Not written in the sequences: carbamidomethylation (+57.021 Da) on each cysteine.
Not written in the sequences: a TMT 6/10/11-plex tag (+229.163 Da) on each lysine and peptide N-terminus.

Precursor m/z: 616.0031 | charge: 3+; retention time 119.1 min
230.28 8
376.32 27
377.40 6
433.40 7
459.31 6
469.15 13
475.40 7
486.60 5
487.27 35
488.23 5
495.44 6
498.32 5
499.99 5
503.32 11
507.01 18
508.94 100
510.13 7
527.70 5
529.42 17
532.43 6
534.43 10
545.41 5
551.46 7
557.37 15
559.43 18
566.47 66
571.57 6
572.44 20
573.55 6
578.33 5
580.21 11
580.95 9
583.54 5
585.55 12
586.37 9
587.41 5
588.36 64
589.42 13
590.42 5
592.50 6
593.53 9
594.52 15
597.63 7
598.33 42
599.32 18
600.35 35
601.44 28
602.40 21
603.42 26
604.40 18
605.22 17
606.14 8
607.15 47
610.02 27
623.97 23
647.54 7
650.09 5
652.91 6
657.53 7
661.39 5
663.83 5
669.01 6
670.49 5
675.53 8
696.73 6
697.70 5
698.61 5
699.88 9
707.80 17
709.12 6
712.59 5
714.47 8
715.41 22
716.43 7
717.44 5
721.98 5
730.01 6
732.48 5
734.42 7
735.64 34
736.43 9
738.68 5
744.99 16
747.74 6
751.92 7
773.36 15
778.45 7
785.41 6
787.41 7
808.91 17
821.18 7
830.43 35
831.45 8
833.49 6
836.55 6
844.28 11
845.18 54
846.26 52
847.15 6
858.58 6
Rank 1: ALADDDFLTVTGK + a sodium ion in place of a proton (+21.982 Da) (site open), probability 90%
Source protein: DNA replication licensing factor MCM4 (MCM4, P33991) | Residues: 846-858 | Observed mass: 1844.987 Da
Fragment ions: y(8)++ = 566.47; b(9)++ = 607.15; b(9)-H2O++ = 598.33; b(4) = 600.35; b(12)++ = 735.64; y(1) = 376.32; y(9)++ = 623.97; b(5) = 715.41; y(12)++ = 773.36; y(3) = 534.43; y(5) = 734.42; y(2) = 433.40; y(1) isotope = 377.40

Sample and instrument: Material from Homo sapiens was analysed. The sample was digested using trypsin. Peptides were fragmented with CID and the spectra were recorded on Orbitrap Fusion Lumos. MS2 resolution: low (0.5 m/z tolerance).